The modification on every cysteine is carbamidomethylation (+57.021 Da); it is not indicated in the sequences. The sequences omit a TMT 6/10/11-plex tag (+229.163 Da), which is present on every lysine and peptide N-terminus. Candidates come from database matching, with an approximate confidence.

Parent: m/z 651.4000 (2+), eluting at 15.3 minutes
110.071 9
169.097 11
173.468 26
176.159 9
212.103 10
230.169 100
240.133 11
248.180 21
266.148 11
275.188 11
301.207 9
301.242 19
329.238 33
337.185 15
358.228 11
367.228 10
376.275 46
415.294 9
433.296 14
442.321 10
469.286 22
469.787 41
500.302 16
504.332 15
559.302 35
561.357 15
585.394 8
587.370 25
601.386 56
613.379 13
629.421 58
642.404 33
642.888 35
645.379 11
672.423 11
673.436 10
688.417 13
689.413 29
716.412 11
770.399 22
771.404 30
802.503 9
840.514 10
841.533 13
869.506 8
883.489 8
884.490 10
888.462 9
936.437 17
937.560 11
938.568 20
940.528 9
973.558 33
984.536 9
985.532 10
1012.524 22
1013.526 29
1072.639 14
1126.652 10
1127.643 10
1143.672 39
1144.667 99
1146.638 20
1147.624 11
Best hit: VGNLGAGAGK (almost certain)
Elemental formula: C51[13C]8H102N14[15N]2O16
Calculated mass: 1300.7869 Da
Error: -1.1 ppm
Share of listed intensity explained: 29%
Bond coverage: 7 of 9
Source protein: Uncharacterized protein (CTHT_0060900, G0SF59)
Residues: 280-289
Species: Chaetomium thermophilum
Neutral mass: 1300.785 Da
Residues the ladder does not order: G2-N3, G5-A6
Ions assigned: 230.169 -> whole tag, 376.275 -> y1, 642.888 -> prec-NH3 2+, 973.558 -> y9, 329.238 -> b1, 689.413 -> y6, 301.242 -> a1, 500.302 -> b3, 504.332 -> y3, 561.357 -> y4, 433.296 -> y2, 613.379 -> b4, 802.503 -> y7, 585.394 -> a4, 869.506 -> b8

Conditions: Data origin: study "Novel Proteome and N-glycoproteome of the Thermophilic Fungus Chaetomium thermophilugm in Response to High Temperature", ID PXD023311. Sample from Thermochaetoides thermophila. The sample: strain: CGMCC 3.17990; material: mycelium; medium: CCM medium; time: 3 days growth; temperature: 30, 50 and 55 °C mixed in one TMT set; fraction: 1. The digest was prepared with trypsin. Acquired on Q Exactive Plus with HCD.